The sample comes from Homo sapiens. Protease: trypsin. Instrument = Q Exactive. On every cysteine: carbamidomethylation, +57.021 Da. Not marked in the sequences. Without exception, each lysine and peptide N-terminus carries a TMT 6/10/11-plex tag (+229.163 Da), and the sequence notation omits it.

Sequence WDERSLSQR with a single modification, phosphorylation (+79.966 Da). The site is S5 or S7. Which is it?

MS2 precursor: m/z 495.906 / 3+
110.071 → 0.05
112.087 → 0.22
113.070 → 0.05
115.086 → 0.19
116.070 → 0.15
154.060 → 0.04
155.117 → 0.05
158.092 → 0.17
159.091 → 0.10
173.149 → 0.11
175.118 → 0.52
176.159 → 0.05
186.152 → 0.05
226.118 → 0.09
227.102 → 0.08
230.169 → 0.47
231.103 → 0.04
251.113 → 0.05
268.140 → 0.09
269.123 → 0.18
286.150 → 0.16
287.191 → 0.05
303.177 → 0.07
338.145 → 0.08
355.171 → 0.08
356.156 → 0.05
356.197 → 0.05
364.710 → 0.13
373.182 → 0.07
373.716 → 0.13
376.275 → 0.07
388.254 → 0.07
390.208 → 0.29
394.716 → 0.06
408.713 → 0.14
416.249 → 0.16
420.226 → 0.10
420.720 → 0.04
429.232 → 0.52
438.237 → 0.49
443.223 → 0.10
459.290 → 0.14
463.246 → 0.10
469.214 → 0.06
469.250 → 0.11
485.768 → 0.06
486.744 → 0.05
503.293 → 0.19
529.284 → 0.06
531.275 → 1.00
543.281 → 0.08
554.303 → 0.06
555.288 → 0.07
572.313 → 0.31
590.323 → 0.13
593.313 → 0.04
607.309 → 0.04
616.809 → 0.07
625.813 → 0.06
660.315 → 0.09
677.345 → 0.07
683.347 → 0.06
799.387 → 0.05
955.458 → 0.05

Answer: S5 (WDERS(+79.97)LSQR). The assignment to S5 agrees with y(3) at 390.208 and y(4) at 503.293, while the assignment to S7 does not.

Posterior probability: 99%
Fragment assignments:
* 531.275 = b(2)
* 429.232 = y(7)-H3PO4 2+
* 175.118 = y(1)
* 230.169 = whole tag
* 572.313 = y(5)-H3PO4
* 390.208 = y(3)
* 112.087 = R-NH3 immonium
* 503.293 = y(4)
* 158.092 = y(1)-NH3
* 416.249 = b(1)
* 286.150 = y(2)-NH3
* 408.713 = b(4) 2+
* 364.710 = y(6)-H3PO4 2+
* 463.246 = parent-H3PO4 3+
* 443.223 = b(5)-H3PO4 2+
* 159.091 = W immonium
* 660.315 = b(3)
* 543.281 = b(7)-H3PO4 2+
* 303.177 = y(2)
* 388.254 = a(1)
* 373.182 = y(3)-NH3
* 469.214 = y(7)-H2O 2+
* 486.744 = y(8)-H3PO4 2+
* 799.387 = b(4)-NH3
* 607.309 = b(8)-H3PO4 2+